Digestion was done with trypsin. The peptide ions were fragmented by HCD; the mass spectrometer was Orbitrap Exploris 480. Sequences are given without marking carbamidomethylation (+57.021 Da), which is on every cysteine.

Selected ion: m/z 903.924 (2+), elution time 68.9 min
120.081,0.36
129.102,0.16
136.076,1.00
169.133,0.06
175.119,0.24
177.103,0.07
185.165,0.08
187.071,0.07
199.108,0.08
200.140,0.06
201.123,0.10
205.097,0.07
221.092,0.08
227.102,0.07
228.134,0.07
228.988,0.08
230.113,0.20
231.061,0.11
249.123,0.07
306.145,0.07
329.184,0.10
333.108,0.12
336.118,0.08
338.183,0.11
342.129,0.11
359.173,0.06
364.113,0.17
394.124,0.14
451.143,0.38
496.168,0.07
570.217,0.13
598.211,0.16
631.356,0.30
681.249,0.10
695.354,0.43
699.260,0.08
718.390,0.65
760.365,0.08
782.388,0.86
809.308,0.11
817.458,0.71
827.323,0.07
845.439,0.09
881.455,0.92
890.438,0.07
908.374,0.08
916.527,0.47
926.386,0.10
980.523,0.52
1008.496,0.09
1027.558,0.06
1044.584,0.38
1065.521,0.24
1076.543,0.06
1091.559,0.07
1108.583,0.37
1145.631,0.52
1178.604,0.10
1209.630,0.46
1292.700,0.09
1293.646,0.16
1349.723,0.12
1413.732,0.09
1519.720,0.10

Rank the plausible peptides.
DDYGFTQVVSPLM[+15.9949]YR
How sure: 0.99
Close rivals: none found

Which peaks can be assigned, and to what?
imm. Y	136.076
y7	881.455
y6	782.388
y7-CH4SO	817.458
y6-CH4SO	718.390
y10-CH4SO	1145.631
y8	980.523
y8-CH4SO	916.527
y10	1209.630
y5	695.354
y9-CH4SO	1044.584
b4	451.143
y9	1108.583
imm. F	120.081
y5-CH4SO	631.356
y1	175.119
int. TQ	230.113
b5	598.211
b3	394.124
a5	570.217
y12-CH4SO	1349.723
y2	338.183
b7-H2O	809.308
b2	231.061
int. TQV	329.184
b6-H2O	681.249
b8	926.386
y12	1413.732
y11-CH4SO	1292.700
b6	699.260
b8-H2O	908.374
int. YG	221.092
int. DYG	336.118
int. FT	249.123
int. GF-CO	177.103
int. GFT	306.145
b7	827.323
y9-NH3	1091.559
int. GF	205.097
int. QV	228.134
int. QV-CO	200.140
Probably co-isolated: DATPEDLGYAELVEER (2+, m/z 903.92): b2 187.071, y7 845.439, y8 1008.496, y9 1065.521, y10 1178.604, y13 1519.720